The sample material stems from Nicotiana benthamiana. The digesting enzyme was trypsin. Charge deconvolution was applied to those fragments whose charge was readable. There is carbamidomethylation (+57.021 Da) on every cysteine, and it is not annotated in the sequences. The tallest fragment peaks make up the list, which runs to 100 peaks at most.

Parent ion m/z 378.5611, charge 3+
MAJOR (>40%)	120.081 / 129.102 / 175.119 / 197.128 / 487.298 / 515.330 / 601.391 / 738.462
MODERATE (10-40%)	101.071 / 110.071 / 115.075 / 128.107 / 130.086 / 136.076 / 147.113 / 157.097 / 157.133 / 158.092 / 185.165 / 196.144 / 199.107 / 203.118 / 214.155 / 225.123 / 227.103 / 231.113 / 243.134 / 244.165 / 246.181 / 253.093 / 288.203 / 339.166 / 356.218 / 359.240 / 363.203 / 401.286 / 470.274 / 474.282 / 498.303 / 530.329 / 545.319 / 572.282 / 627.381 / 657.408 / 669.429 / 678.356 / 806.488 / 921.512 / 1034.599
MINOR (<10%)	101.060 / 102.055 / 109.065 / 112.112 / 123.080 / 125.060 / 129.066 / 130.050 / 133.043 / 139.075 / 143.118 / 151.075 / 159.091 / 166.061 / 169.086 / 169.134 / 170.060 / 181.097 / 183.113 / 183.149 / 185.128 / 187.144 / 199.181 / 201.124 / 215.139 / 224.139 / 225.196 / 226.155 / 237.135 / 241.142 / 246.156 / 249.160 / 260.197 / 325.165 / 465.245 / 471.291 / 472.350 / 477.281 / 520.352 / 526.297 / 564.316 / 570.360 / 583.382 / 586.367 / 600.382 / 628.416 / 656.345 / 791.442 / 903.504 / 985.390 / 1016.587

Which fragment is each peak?
ion	m/z
imm. H	110.07
y1-H2O	129.10
y1-NH3	130.09
y1	147.11
a2	185.17
y2-H2O	226.16
y2	244.17
b4	465.25
y4	471.29
b5	564.32
y5	570.36
y6	669.43
y7	806.49
y8-H2O	903.50
y8	921.51
y9-H2O	1016.59
y9	1034.60

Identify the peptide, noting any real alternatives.
1. VIDHVVNLPK: 99%

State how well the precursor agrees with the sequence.
Compared with the calculated m/z (378.5608), the error amounts to +0.9 ppm.